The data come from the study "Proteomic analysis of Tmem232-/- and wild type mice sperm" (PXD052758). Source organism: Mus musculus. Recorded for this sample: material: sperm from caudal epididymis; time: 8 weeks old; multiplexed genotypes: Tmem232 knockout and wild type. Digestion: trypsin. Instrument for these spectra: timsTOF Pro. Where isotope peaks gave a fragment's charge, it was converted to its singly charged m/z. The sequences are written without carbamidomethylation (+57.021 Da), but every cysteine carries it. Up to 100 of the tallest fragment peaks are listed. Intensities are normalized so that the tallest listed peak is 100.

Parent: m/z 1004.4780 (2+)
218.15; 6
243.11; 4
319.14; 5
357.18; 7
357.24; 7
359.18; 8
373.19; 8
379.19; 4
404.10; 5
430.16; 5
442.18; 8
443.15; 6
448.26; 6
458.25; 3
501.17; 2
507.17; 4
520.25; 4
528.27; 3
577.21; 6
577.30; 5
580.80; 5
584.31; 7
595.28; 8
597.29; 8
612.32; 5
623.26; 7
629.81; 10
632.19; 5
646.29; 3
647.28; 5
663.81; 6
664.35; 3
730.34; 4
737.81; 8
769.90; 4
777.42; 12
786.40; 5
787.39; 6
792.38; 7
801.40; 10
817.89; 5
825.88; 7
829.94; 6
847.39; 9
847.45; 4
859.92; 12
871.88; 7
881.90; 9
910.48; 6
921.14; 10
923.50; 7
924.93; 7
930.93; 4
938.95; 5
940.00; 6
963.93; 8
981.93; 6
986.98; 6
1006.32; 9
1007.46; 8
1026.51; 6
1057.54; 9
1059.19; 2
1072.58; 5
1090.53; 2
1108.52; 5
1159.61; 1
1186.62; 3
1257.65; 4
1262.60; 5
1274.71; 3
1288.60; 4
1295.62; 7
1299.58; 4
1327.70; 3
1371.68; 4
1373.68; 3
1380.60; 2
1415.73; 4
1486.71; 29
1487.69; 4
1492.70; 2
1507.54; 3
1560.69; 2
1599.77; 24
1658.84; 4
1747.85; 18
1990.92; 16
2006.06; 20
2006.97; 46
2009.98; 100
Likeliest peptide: YGVKPHDIFEANDLFEN
Estimated confidence: 0.45
Observed mass: 2006.941 Da
Ions assigned: b13 at 1486.71, b14 at 1599.77, b9 at 1057.54, b4 at 448.26, b8 at 910.48, b12 at 1371.68, b6-H2O at 664.35, y13 at 1560.69